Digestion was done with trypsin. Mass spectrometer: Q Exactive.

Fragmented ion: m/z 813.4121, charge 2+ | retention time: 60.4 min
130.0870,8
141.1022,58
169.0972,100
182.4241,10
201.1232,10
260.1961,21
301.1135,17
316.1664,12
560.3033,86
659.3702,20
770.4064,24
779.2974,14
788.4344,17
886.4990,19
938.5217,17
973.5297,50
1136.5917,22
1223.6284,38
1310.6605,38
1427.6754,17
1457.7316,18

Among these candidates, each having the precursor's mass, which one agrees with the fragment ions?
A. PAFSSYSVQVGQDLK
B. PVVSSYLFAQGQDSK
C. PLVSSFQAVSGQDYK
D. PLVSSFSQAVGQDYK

Choice A (PAFSSYSVQVGQDLK). b and y ions matched to peaks: 11 for A, 0 for B, 0 for C and 0 for D.

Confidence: secure, 99%
Fragment ions: 130.0870 (y1-NH3); 141.1022 (a2); 169.0972 (b2); 260.1961 (y2); 301.1135 (int(GQD)); 316.1664 (b3); 560.3033 (y5); 659.3702 (y6); 770.4064 (y7-NH3); 886.4990 (y8); 973.5297 (y9); 1136.5917 (y10); 1223.6284 (y11); 1310.6605 (y12); 1457.7316 (y13)